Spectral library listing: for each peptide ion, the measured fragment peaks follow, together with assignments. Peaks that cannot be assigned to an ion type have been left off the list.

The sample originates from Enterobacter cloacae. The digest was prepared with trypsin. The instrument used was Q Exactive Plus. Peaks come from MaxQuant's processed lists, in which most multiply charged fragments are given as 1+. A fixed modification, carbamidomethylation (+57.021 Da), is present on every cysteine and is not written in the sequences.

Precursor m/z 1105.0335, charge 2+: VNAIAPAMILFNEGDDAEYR
169.097(48) <AP internal>
175.119(60) <y1>
185.129(26) <AI internal>
186.088(31) <NA internal>
186.123(24) <a2>
214.119(154) <b2>
240.135(30) <APA internal>
256.164(26) <AIA internal>
285.157(345) <b3>
299.172(73) <NAI internal>
300.138(52) <PAM internal>
338.184(50) <y2>
353.220(32) <AIAP internal>
370.210(86) <NAIA internal>
370.248(26) <a4>
398.242(45) <b4>
413.224(56) <PAMI internal>
526.309(30) <PAMIL internal>
538.263(108) <y4>
653.289(77) <y5>
768.413(21) <b8>
825.339(100) <y7>
954.377(33) <y8>
1068.423(122) <y9>
1215.493(225) <y10>
1328.578(283) <y11>
1441.661(133) <y12>
1572.708(97) <y13>
1722.771(32) <y15-H2O>
1740.792(999) <y15>
1811.830(292) <y16>
Estimated confidence: 99%

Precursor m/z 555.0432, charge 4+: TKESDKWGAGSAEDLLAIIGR
158.093(47) <y1-NH3>
159.092(115) <imm W>
175.120(200) <y1>
186.088(49) <GAG internal>
230.151(58) <b2>
232.141(129) <y2>
298.213(47) <LLA internal>
328.198(45) <y3-NH3>
345.226(364) <y3>
458.310(450) <y4>
529.348(878) <y5>
642.434(183) <y6>
689.351(49) <b6>
1218.591(53) <b12>
1444.648(76) <b14-H2O>
1462.649(999) <b14>
1575.734(239) <b15>
Estimated confidence: 99%

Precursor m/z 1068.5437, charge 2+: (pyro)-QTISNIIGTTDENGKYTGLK
147.112(37) <y1>
184.072(37) <SN-H2O internal>
202.083(42) <SN internal>
228.133(31) <NI internal>
297.156(22) <ISN-H2O internal>
298.177(44) <a3>
308.161(183) <b3-H2O>
315.168(52) <ISN internal>
317.218(43) <y3>
326.171(154) <b3>
395.194(43) <b4-H2O>
413.205(61) <b4>
418.268(68) <y4>
509.236(229) <b5-H2O>
527.247(225) <b5>
581.332(62) <y5>
612.339(45) <a6>
622.319(19) <b6-H2O>
640.332(771) <b6>
692.348(42) <y13(2+)>
736.393(15) <b7-NH3>
753.406(25) <b7>
766.440(27) <y7>
897.463(16) <y17-NH3(2+)>
1009.539(70) <y9>
1124.548(69) <y10>
1225.609(125) <y11>
1326.660(130) <y12>
1365.667(166) <y13-H2O>
1383.677(999) <y13>
1478.744(61) <y14-H2O>
1496.760(512) <y14>
1609.830(33) <y15>
Estimated confidence: 99%

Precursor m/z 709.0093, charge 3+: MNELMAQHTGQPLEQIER
175.119(149) <y1>
215.139(61) <EL-CO internal>
216.099(46) <NE-CO internal>
229.065(88) <b2-NH3>
243.135(50) <EL internal>
244.094(109) <NE internal>
246.091(252) <b2>
337.161(40) <AQH internal>
357.179(81) <NEL internal>
358.108(84) <b3-NH3>
375.134(296) <b3>
424.193(56) <QHTG internal>
488.219(75) <b4>
545.308(105) <y4>
674.352(165) <y5>
753.891(99) <y13(2+)>
787.440(103) <y6>
867.436(106) <y15-NH3(2+)>
884.488(999) <y7>
931.967(52) <y16-NH3(2+)>
940.476(89) <y16(2+)>
1012.554(72) <y8>
1069.568(407) <y9>
1170.615(347) <y10>
1241.558(53) <b11>
1289.669(109) <y11-H2O>
1307.673(392) <y11>
1418.717(138) <y12-NH3>
1619.800(182) <y14-H2O>
1637.815(270) <y14>
1750.894(173) <y15>
1993.982(177) <y17>
Estimated confidence: 99%